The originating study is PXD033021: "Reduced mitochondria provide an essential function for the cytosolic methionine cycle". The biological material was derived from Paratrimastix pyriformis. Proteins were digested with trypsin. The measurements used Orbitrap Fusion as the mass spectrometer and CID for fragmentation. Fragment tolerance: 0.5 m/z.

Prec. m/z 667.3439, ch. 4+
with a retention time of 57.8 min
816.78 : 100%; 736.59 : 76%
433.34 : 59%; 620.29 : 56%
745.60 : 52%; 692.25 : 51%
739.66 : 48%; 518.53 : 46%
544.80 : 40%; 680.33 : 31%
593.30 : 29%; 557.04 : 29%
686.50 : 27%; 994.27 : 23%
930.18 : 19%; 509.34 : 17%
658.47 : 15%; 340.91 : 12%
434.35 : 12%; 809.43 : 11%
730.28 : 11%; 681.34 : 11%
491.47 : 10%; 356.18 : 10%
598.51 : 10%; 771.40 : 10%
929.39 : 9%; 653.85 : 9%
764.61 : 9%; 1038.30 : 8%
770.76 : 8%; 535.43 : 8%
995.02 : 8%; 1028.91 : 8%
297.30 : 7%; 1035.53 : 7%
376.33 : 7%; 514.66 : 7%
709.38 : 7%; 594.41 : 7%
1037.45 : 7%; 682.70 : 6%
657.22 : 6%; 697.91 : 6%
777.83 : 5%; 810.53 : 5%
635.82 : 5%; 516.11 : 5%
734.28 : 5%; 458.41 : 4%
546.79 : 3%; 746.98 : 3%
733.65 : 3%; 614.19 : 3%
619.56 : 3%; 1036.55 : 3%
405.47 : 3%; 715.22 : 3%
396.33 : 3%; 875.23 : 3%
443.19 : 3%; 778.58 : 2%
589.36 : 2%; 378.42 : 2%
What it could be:
1. [TMT6plex]-THTGEK[TMT6plex]PYVC[Carbamidomethyl]PEESC[Carbamidomethyl]GK[TMT6plex] [99%]
Formula: C106[13C]12H187N26[15N]3O36S2
Monoisotopic mass: 2665.3449 Da
Mass error: +0.6 ppm
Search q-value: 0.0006
Source protein: Zinc finger protein (PAPYR_7036, A0ABQ8UDX1)
Position in protein: 147-163
Organism: Paratrimastix pyriformis
Order taken from the database: T1-K6, P7-V9, P11-E12
Marked peaks: y_1 +K[TMT6plex] at 376.33 | y_2 +G at 433.34 | y_3 +C[Carbamidomethyl] at 593.30 | y_4 +S at 680.33 | y_4 2+ at 340.91 | y_5 +E at 809.43 | y_7 +PE at 1035.53 | y_7 2+ at 518.53 | y_8 2+ +C[Carbamidomethyl] at 598.51 | y_11 2+ +PYV at 777.83 | b_6 2+ at 557.04 | b_9 2+ +PYV at 736.59 | b_9 3+ at 491.47 | b_10 2+ +C[Carbamidomethyl] at 816.78 | b_10 3+ at 544.80 | b_12 2+ +PE at 929.39 | b_12 3+ at 620.29 | b_13 2+ +E at 994.27 | b_14 3+ +S at 692.25 | b_15 3+ +C[Carbamidomethyl] at 745.60 | b_16 3+ +G at 764.61 | y_2 M+1 at 434.35 | y_3 M+1 at 594.41 | y_4 M+1 at 681.34 | y_5 M+1 at 810.53 | y_7 M+1 at 1036.55